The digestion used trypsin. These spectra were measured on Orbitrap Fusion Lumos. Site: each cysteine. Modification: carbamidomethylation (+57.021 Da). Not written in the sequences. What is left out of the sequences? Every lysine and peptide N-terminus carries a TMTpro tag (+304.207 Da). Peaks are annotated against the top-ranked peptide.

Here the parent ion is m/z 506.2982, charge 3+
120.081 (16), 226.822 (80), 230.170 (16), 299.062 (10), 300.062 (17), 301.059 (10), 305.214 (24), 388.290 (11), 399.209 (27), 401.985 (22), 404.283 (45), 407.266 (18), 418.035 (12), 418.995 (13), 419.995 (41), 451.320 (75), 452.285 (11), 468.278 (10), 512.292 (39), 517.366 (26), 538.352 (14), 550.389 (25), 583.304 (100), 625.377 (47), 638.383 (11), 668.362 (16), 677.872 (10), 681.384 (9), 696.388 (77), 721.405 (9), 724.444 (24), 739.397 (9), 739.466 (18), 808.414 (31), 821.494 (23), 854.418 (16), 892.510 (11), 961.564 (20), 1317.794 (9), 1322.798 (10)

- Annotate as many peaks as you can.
  - 305.21: whole tag
- 399.21: y(3)
- 468.28: b(1)
- 512.29: y(4)
- 583.30: b(2)
- 625.38: y(5)
- 696.39: b(3)
- 724.44: y(6)
- 821.49: y(7)
- 892.51: b(5)

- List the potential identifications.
  YDLPVILHSR 99%

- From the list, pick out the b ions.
  b1, b2, b3 and b5.

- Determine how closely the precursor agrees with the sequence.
  The theoretical m/z is 506.2984, which gives an error of -0.4 ppm.

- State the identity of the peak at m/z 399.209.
  The signal at m/z 399.209 is annotated y(3): the last 3 residues (HSR), charge 1+.